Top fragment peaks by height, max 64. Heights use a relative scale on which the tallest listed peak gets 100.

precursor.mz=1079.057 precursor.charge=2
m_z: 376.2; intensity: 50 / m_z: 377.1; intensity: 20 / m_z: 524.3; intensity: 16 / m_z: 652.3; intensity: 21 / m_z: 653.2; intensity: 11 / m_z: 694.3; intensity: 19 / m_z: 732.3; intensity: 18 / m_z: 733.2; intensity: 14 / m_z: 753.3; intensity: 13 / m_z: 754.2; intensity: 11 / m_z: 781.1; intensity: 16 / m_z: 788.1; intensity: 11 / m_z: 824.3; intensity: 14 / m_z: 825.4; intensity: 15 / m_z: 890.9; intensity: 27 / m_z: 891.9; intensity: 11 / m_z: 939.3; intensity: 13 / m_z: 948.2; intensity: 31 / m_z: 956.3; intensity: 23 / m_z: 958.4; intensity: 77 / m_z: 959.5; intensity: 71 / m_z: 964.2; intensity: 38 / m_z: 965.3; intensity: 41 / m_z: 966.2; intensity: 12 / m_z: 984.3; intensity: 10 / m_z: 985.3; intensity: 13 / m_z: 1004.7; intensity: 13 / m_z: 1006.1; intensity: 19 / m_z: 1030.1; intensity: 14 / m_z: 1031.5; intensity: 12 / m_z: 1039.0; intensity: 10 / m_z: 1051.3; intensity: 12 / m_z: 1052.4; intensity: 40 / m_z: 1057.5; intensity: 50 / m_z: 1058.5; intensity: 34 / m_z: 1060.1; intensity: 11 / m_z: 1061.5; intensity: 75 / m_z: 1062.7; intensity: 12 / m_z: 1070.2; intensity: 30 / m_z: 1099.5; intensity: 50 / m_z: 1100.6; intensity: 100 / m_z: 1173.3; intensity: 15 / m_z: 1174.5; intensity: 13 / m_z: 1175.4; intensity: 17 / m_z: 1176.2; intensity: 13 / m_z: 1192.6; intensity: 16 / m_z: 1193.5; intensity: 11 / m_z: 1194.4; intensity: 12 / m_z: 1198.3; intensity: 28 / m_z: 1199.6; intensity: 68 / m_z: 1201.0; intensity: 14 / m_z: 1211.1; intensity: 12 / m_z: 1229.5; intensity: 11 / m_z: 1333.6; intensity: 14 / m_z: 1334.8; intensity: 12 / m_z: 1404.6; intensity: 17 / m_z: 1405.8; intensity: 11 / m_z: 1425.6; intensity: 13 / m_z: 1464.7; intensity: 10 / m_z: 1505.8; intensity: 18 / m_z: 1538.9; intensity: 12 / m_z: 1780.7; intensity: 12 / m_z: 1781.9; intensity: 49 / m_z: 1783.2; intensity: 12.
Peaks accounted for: none made
Possible sequences: not identified
Neutral mass: 2156.099 Da

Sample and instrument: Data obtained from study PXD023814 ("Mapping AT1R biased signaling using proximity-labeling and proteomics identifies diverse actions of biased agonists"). Species of origin: Homo sapiens. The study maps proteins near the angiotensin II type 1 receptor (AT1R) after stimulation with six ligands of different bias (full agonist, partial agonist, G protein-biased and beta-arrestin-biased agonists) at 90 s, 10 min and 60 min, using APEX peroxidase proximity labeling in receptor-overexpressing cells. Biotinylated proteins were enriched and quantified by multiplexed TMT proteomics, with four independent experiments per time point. Recorded for this sample: material: cells (streptavidin-enriched proximity-labeled proteins); genotype: doxycycline-inducible AT1R-APEX overexpression; extract: biotin-streptavidin enrichment; method: TMT multiplexed labeling, Orbitrap. The enzyme used for digestion was trypsin. The fragmentation method was CID. Fragment tolerance: 0.5 m/z.